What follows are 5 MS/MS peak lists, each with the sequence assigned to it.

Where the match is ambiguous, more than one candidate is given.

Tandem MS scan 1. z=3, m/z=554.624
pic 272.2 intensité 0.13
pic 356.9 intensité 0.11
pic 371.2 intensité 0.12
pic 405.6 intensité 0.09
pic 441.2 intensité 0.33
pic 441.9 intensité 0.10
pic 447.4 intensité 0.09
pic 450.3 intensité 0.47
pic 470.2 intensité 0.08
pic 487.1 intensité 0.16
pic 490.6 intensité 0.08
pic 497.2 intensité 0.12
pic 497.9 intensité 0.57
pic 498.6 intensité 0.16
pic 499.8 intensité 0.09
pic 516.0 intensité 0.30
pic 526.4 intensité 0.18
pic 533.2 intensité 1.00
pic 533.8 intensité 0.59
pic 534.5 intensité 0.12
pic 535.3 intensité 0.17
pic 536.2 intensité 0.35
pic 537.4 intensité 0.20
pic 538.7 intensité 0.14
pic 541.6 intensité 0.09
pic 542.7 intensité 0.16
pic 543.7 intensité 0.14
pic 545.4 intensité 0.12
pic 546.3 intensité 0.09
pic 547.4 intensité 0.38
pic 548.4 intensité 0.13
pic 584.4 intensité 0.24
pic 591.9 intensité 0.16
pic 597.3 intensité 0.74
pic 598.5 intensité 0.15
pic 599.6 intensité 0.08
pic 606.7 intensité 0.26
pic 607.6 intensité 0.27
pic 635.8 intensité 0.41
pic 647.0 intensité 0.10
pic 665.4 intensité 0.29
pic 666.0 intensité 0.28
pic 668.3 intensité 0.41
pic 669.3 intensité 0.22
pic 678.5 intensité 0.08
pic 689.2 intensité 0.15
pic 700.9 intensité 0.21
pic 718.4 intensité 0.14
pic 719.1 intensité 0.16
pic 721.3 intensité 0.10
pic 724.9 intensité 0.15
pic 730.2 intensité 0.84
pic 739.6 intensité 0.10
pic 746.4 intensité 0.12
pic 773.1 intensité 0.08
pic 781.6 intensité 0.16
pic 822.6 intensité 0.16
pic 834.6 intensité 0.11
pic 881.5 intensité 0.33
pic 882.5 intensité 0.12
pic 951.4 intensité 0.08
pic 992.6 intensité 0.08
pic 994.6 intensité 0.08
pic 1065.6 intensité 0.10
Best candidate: IINEPTAAALAFGMDK
Assignment confidence: 99%
Alternatives: n/a
Interpreted peaks:
441.2,b9++
450.3,y4
470.2,b4
497.9,y10++ or b10++
533.2,b11++
597.3,y5
598.5,y5 isotope
635.8,b13++
668.3,y6 or b6
700.9,b14++
718.4,y14++
739.6,b7
781.6,y7
881.5,b9
882.5,b9 isotope
994.6,y10 or b10
1065.6,b11

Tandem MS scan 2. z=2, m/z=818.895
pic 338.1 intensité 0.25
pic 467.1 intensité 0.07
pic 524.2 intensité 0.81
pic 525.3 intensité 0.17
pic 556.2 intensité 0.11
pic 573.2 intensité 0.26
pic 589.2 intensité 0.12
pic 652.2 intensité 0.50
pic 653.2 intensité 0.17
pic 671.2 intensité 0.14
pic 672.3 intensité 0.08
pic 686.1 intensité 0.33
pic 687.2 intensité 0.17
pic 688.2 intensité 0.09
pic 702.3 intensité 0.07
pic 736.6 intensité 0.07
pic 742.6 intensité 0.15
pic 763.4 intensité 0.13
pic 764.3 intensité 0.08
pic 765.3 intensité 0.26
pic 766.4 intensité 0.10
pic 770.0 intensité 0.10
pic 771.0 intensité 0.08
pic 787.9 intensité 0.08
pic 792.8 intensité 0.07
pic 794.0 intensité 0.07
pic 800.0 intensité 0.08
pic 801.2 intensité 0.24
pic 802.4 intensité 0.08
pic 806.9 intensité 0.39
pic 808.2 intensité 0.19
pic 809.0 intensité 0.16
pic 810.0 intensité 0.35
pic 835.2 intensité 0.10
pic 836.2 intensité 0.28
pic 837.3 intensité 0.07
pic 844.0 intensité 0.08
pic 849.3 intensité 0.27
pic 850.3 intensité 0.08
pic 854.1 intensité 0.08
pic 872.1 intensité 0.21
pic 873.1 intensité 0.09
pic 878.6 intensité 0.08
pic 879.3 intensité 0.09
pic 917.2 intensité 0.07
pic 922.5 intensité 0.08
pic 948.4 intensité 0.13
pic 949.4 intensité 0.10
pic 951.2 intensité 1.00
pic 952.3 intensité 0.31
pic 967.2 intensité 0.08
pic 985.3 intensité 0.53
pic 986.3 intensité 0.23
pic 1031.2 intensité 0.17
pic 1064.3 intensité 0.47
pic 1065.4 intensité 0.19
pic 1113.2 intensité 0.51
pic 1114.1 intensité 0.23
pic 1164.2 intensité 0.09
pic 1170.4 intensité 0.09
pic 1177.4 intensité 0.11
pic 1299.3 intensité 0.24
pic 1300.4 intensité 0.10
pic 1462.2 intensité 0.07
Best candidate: SDEQIIDALQGEYR
Assignment confidence: 99%
Alternatives: n/a
Interpreted peaks:
338.1,y2
467.1,y3
524.2,y4
525.3,y4 isotope
556.2,b5-NH3
573.2,b5
589.2,y10++
652.2,y5
653.2,y5 isotope
686.1,b6
687.2,b6 isotope
765.3,y6
766.4,y6 isotope
801.2,b7
810.0,precursor-H2O++
836.2,y7
837.3,y7 isotope
854.1,b8-H2O
872.1,b8
873.1,b8 isotope
951.2,y8
952.3,y8 isotope
967.2,b9-H2O
985.3,b9
986.3,b9 isotope
1064.3,y9
1065.4,y9 isotope
1113.2,b10
1114.1,b10 isotope
1170.4,b11
1177.4,y10
1299.3,b12
1300.4,b12 isotope

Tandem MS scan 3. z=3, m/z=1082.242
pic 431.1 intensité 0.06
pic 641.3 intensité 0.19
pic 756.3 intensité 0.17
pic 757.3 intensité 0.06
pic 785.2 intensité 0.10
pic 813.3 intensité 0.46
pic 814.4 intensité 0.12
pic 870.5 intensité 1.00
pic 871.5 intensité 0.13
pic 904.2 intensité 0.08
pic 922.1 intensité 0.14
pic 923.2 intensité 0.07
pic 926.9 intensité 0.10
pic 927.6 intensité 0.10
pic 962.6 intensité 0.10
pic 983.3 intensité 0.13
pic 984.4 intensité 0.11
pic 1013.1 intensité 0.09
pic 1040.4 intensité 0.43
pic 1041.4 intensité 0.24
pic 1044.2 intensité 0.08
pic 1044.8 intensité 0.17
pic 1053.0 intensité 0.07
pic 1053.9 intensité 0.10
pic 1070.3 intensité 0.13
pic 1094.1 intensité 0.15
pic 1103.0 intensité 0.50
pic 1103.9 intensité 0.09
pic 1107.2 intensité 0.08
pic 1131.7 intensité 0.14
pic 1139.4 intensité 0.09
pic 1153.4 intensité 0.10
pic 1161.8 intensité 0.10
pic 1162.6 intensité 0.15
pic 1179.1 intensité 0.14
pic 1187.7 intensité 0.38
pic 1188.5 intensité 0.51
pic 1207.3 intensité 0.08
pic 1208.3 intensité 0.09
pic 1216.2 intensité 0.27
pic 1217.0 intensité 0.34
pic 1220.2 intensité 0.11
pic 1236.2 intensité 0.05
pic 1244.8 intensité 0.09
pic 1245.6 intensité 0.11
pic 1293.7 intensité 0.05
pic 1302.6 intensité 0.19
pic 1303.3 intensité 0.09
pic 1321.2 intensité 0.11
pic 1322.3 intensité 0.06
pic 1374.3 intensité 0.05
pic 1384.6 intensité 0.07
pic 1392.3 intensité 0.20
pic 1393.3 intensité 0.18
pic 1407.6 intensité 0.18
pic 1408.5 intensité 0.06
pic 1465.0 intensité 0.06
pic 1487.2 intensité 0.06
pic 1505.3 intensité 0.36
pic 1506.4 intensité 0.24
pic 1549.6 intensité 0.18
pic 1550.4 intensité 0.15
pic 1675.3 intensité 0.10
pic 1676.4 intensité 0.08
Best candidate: SGTLTYEAVGQLTALGLGQSSAVGIGGDPINGLK
Assignment confidence: 99%
Alternatives: n/a
Interpreted peaks:
431.1,y4
641.3,y6
756.3,y7
757.3,y7 isotope
785.2,y17++
813.3,y8
814.4,y8 isotope
870.5,y19++ or y9
904.2,b9-H2O
922.1,b19-H2O++ or b9
926.9,y20++
962.6,y21++
983.3,y10
1013.1,y22++
1040.4,y11
1041.4,y11 isotope
1053.9,b22++
1094.1,b23-H2O++
1103.0,b23++
1107.2,b11
1131.7,b24++
1139.4,y12
1162.6,y25++
1179.1,b25-H2O++
1188.5,b25++
1217.0,b26++
1236.2,b27-H2O++
1245.6,b27++
1302.6,b28++ or y28-H2O++
1384.6,y15
1407.6,b30++
1465.0,b31++
1549.6,b33++

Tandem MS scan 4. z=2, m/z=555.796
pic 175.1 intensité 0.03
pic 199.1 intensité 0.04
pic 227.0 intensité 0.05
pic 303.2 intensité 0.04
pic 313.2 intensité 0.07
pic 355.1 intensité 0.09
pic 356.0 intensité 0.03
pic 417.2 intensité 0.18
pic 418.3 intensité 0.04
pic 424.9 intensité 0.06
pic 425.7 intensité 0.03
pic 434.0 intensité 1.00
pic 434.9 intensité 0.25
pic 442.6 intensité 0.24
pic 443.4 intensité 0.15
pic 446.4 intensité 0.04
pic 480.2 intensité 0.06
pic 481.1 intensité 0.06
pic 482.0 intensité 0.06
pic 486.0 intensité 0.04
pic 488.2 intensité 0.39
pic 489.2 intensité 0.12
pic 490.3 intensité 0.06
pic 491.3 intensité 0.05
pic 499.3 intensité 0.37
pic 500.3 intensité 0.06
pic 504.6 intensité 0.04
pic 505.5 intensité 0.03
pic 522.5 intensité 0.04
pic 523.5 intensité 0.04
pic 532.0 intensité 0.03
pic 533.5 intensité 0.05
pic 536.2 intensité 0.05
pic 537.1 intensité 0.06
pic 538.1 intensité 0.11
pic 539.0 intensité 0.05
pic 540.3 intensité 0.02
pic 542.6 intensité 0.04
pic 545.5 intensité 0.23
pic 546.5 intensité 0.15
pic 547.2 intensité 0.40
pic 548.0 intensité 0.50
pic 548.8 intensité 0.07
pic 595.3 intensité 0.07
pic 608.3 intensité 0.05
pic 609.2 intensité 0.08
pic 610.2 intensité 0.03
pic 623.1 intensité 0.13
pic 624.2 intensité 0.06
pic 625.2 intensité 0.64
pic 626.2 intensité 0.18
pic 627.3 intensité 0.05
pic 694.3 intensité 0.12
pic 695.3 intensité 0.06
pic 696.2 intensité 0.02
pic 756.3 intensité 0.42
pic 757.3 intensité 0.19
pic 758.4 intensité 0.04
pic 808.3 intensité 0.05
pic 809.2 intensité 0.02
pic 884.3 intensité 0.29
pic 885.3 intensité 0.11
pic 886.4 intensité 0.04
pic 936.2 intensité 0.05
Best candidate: ILQMHANQR
Assignment confidence: 99%
Alternatives: n/a
Interpreted peaks:
175.1,y1
199.1,a2
227.0,b2
355.1,b3
356.0,b3 isotope
417.2,y3
418.3,y3 isotope
442.6,y7++
488.2,y4
489.2,y4 isotope
499.3,y8++
547.2,precursor-H2O++
595.3,a5
608.3,y5-NH3
623.1,b5
624.2,b5 isotope
625.2,y5
626.2,y5 isotope
694.3,b6
695.3,b6 isotope
756.3,y6
757.3,y6 isotope
808.3,b7
809.2,b7 isotope
884.3,y7
885.3,y7 isotope

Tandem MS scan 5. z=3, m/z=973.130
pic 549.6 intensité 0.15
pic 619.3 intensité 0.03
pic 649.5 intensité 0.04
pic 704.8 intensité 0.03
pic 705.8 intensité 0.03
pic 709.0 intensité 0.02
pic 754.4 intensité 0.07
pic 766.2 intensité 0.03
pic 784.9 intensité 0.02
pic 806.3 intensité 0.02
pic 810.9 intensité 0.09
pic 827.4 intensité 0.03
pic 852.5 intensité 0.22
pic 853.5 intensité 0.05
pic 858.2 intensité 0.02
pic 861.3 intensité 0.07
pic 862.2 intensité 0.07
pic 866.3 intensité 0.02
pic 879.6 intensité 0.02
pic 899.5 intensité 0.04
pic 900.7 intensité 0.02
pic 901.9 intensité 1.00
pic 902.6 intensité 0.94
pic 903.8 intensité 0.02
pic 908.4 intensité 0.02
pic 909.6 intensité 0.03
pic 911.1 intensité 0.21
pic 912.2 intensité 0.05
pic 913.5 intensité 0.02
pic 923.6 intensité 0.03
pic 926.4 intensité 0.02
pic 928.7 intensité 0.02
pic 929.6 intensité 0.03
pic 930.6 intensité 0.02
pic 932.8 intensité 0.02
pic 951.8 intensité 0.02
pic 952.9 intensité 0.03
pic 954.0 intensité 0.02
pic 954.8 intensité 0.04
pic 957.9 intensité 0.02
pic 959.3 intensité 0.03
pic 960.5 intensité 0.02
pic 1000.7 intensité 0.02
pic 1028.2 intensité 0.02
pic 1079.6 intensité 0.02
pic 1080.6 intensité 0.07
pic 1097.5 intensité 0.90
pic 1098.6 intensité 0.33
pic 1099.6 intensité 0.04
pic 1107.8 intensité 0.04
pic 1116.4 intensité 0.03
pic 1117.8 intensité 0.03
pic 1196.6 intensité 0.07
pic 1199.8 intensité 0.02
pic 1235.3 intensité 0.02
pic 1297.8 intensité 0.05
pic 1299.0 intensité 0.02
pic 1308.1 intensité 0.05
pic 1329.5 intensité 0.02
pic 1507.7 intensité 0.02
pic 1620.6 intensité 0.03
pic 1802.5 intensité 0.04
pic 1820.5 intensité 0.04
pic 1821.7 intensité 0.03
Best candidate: TAEDYLGEEVTEAVITVPAYFNDSQR
Assignment confidence: 90%
Alternatives: n/a
Interpreted peaks:
549.6,y9++
619.3,y5
649.5,y11++
810.9,b15++
852.5,b16-H2O++
879.6,b8
901.9,b17-H2O++
911.1,b17++
929.6,y7
930.6,y7 isotope
1000.7,y8
1080.6,y9-NH3
1097.5,y9
1098.6,y9 isotope
1107.8,b10
1196.6,y10
1297.8,y11
1299.0,y11 isotope
1507.7,b14

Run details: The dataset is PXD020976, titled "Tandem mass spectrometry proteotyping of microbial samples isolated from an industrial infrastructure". Proteolysis was carried out with trypsin. Spectra from LTQ Orbitrap. Fragment tolerance: 0.5 m/z.